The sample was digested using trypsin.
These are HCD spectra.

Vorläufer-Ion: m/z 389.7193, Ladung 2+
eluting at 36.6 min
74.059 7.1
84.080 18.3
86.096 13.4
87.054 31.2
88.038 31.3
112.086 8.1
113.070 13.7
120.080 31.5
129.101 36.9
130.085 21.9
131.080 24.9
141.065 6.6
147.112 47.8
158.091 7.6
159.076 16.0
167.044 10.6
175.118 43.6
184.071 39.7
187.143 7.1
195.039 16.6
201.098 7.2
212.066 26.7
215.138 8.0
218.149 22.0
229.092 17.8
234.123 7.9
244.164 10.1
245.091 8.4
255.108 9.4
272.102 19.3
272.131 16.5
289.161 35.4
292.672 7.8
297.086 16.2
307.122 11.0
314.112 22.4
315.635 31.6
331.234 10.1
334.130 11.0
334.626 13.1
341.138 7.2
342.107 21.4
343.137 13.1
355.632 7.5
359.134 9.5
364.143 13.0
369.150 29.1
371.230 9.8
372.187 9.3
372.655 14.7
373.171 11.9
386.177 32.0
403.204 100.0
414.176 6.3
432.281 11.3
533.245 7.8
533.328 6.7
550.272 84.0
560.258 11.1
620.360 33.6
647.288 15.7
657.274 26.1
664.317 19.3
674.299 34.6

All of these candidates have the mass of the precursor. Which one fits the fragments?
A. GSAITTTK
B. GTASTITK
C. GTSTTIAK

Candidate C: GTSTTIAK. Per candidate, the matched b and y ions number 1 for A, 3 for B and 7 for C.

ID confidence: secure, 99%
Ion assignments: y(1) at 147.11 | y(2) at 218.15 | y(3) at 331.23 | y(4) at 432.28 | y(5) at 533.33 | y(6) at 620.36 | b(2) at 159.08 | y(1)-H2O at 129.10 | y(1)-NH3 at 130.09 | b(2)-H2O at 141.07 | a(2) at 131.08 | T immonium at 74.06 | K-NH3 immonium at 84.08 | L/I immonium at 86.10